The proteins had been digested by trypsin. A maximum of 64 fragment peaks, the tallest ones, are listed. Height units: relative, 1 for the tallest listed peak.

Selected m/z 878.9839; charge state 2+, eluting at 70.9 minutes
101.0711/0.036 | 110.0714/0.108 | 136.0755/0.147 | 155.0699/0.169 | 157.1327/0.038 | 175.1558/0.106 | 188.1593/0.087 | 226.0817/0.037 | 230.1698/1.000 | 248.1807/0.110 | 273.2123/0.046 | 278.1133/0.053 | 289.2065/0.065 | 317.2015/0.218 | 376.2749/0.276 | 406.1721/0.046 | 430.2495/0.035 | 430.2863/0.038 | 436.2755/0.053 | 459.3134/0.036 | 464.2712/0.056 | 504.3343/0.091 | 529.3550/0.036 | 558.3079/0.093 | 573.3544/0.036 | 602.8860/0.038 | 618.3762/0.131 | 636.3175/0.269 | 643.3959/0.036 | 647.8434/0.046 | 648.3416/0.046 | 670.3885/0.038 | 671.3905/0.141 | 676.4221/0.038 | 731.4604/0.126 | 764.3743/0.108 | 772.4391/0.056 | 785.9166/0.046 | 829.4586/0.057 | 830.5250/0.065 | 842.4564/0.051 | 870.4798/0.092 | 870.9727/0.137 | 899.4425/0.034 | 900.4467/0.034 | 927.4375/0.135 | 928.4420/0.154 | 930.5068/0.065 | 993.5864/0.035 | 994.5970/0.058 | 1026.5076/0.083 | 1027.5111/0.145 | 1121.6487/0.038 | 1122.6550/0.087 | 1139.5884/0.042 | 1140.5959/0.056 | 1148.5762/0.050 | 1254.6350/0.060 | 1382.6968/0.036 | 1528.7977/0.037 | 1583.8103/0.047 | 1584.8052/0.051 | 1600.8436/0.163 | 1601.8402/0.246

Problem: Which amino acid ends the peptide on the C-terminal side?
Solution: Lysine (K)

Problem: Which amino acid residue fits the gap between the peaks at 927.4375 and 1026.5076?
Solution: The distance between the peaks is 99.0701, which fits the residue mass of valine (V), 99.0684.

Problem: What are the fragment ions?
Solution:
  230.17 cleaved tag
  376.27 y1
  636.32 b4
  317.20 b1
  928.44 b6 isotope
  136.08 imm Y
  927.44 b6
  618.38 y3
  731.46 y4
  764.37 b5
  504.33 y2
  1026.51 b7
  289.21 a1
  830.53 y5
  464.27 b2
  1140.60 b8 isotope
  436.28 a2
  1139.59 b8
  1121.65 y7
  101.07 imm Q
  993.59 y6
  900.45 a6 isotope
  899.44 a6

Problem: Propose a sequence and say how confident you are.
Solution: [TMT6plex]-SFGDQYVLNQK[TMT6plex] (almost certain)